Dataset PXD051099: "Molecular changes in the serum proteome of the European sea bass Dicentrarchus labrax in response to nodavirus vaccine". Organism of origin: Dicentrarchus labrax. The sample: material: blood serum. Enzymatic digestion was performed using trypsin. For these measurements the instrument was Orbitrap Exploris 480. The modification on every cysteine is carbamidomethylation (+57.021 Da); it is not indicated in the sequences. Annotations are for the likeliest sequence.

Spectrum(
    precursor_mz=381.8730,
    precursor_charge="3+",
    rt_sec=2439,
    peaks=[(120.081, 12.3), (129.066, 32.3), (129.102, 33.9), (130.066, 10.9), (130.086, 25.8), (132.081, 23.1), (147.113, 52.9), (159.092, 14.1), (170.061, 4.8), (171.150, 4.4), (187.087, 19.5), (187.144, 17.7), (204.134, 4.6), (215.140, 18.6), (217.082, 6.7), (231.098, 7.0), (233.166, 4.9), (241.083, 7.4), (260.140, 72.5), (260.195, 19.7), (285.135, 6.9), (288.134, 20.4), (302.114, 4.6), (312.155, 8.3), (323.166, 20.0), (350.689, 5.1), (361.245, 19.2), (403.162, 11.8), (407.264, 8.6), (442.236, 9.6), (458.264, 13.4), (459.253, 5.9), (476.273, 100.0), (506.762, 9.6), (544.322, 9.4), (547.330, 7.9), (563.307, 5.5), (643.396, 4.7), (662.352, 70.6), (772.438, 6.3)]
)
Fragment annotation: 147.113 [y1] | 260.195 [y2] | 407.264 [y3] | 204.134 [y3++] | 544.322 [y4] | 643.396 [y5] | 772.438 [y6] | 129.102 [y1-H2O] | 130.086 [y1-NH3] | 442.236 [y7-H2O++] | 506.762 [y8-H2O++] | 215.140 [a2] | 120.081 [immonium F]
Plausible peptides: {"LEEEVHFLK": 0.99}
Monoisotopic mass: 1142.5972 Da; Error: -0.0 ppm; Bond coverage: 6 of 8